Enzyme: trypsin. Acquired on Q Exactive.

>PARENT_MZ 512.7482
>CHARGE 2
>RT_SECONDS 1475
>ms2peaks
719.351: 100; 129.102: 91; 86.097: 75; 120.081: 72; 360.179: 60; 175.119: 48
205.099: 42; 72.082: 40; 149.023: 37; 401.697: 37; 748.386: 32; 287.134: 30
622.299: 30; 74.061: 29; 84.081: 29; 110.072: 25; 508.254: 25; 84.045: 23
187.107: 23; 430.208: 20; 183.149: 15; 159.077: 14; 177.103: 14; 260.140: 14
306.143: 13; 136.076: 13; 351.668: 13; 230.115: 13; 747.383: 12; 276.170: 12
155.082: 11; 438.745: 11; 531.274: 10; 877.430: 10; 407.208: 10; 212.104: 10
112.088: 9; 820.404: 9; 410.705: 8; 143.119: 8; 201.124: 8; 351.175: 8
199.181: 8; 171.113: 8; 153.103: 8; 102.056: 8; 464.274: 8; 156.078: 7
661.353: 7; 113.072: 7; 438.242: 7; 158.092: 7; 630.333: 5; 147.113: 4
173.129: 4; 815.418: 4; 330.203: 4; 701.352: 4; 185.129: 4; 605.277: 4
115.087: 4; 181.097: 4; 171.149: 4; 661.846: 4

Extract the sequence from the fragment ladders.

The precursor m/z of 512.7482 at charge 2+ translates to a neutral mass of 1023.482 Da.

From the C-terminus, the y series, with water plus one proton (19.018) as its origin:
y1 175.119: +156.101 = R
y2 276.170: +101.051 = T
y3 407.208: +131.038 = M
y4 508.254: +101.046 = T
y5 622.299: +114.045 = N
y6 719.351: +97.052 = P
y7 820.404: +101.053 = T
y8 877.430: +57.026 = G
Between the last y ion and the whole peptide (MH+): 147.06 = F

b-ion ladder, read starting at the N-terminus, from a single proton (1.007):
b2 205.099: +204.092 = a gap that may be F + G (this step gives no order)
b3 306.143: +101.044 = T

The peptide in the match is FGTPNTMTR, at 1023.481 Da by calculation.

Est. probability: 99%
Fragment matches:
* 74.061 = imm(T)
* 112.088 = imm(R-NH3)
* 120.081 = imm(F)
* 158.092 = y1-NH3
* 159.077 = int. GT
* 175.119 = y1
* 177.103 = a2
* 205.099 = b2
* 212.104 = int. PN
* 276.170 = y2
* 306.143 = b3
* 351.175 = y6-H2O(2+)
* 351.668 = y6-NH3(2+)
* 360.179 = y6(2+)
* 401.697 = y7-H2O(2+)
* 407.208 = y3
* 410.705 = y7(2+)
* 430.208 = y8-H2O(2+)
* 508.254 = y4
* 605.277 = y5-NH3
* 622.299 = y5
* 701.352 = y6-H2O
* 719.351 = y6
* 820.404 = y7
* 877.430 = y8